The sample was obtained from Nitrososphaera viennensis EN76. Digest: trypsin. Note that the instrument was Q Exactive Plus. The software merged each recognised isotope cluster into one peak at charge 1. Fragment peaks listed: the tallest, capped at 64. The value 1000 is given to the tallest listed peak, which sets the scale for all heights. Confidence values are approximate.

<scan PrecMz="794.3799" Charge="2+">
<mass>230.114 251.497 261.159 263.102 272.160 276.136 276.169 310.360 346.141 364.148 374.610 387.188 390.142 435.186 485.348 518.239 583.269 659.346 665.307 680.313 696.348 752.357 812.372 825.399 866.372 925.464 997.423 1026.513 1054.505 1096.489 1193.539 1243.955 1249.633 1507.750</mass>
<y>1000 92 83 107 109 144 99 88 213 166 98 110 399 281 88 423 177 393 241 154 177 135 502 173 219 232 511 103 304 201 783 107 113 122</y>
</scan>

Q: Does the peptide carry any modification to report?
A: Yes, the peptide has carbamidomethylation on C11.

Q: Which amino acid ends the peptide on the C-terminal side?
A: Asparagine, N.

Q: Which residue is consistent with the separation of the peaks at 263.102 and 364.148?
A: The interval measures 101.046 and matches threonine (T), residue mass 101.048.

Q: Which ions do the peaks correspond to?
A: 230.114: y2, 390.142: y3, 518.239: y4, 665.307: y5, 812.372: y6, 925.464: y7, 1054.505: y8, 263.102: b2, 364.148: b3, 435.186: b4, 346.141: b3-18, 261.159: LF internal, 272.160: TAV internal, 276.169: FK internal, 387.188: DTAV internal, 583.269: FFKC(cam) internal

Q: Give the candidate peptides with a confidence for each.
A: FDTAVELFFKC(cam)PN, probability 99%

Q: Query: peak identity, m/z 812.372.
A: The signal at m/z 812.372 is annotated y6: the last 6 residues (FFKCPN), charge 1+.

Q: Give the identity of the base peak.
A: m/z 230.114 is due to y2, that is, the last 2 residues (PN), charge 1+.